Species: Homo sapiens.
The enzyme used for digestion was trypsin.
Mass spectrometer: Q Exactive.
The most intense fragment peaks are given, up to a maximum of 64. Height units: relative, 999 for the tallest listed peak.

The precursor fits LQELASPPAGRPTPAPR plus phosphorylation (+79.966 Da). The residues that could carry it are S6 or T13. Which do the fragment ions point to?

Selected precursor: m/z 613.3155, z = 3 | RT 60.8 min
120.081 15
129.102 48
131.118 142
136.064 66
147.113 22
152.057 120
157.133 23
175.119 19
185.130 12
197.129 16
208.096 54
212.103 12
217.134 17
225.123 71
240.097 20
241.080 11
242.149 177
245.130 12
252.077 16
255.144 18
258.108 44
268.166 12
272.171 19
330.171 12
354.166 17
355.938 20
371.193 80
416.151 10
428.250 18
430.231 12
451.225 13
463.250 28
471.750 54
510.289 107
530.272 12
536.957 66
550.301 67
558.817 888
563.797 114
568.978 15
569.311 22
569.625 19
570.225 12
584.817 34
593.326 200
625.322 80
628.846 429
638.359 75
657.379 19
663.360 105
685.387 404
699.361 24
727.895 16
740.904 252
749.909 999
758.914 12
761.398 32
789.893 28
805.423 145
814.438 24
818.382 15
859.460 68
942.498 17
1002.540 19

S6 is the modified position, so the peptide reads LQELAS[+79.9663]PPAGRPTPAPR. The evidence from y10++ at 510.289, y11++ at 558.817 and y6 at 638.359 fits S6 and not T13.

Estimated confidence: 99%
Assignments:
  175.119 y1
  272.171 y2
  638.359 y6
  510.289 y10++
  558.817 y11++
  242.149 b2
  371.193 b3
  255.144 y2-NH3
  1002.540 y10-NH3
  550.301 y11-NH3++
  593.326 y12-H3PO4++
  628.846 y13-H3PO4++
  685.387 y14-H3PO4++
  749.909 y15-H3PO4++
  789.893 y15-H2O++
  225.123 b2-NH3
  354.166 b3-NH3
  240.097 int. QE-H2O
  258.108 int. QE